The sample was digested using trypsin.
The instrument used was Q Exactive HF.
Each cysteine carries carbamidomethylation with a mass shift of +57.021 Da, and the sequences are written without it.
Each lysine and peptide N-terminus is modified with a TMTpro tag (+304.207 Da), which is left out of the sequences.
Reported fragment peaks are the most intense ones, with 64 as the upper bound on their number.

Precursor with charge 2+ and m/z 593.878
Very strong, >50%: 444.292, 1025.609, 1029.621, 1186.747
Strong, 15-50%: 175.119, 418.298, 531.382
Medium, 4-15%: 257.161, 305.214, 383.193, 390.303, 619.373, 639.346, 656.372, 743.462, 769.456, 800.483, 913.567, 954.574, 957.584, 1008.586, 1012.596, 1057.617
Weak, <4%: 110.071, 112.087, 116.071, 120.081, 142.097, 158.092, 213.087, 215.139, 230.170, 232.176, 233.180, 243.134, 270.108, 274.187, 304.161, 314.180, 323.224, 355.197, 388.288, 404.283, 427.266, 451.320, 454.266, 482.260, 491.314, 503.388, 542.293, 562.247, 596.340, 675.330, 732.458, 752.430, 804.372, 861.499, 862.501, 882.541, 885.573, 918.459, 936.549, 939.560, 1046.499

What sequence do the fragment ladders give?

The uncharged mass of the precursor at m/z 593.878 (2+) is 1185.741 Da.

For the y series, read from the C-terminus and start from water plus a proton (19.018):
y1 175.119: +156.101 = R
y2 274.187: +99.068 = V
y4 444.292: +170.105 = maybe A + V, or G + L/I; order not shown
y6 656.372: +212.080 = maybe D + P; order not shown
y7 769.456: +113.084 = L/I
Remaining mass between the last y ion and MH+: 417.29 = L/I with the terminal +304.21

Beginning at a proton (1.007), read the b ions from the N-terminus:
b1 418.298: +417.291 = L/I with the terminal +304.21
b2 531.382: +113.084 = L/I
b4 743.462: +212.080 = maybe D + P; order not shown
b5 800.483: +57.021 = G
b6 913.567: +113.084 = L/I
MH+ minus water minus the last b ion: 255.17 = maybe R + V; order not shown

Putting the steps together: LL<212.080>GLVR. This is not a full sequence. L is written for L/I.

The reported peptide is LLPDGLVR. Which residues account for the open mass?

The gap of 212.080 is PD, calculated 212.080.
Peptide mass: 1185.741 Da (calculated).

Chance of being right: 99%
Identified fragments: precursor (1186.75) | y4 (444.29) | y1 (175.12) | b2 (531.38) | b1 (418.30) | b5 (800.48) | b4 (743.46) | y6 (656.37) | b6 (913.57) | y7 (769.46) | y6-NH3 (639.35) | cleaved tag (305.21) | y2-NH3 (257.16) | a1 (390.30) | internal LPDG (383.19) | internal PDG (270.11) | a6 (885.57) | y1-NH3 (158.09) | y7-NH3 (752.43) | internal PDGLV (482.26) | y4-NH3 (427.27) | y2 (274.19) | y5-NH3 (542.29) | a2 (503.39) | imm. R-NH3 (112.09)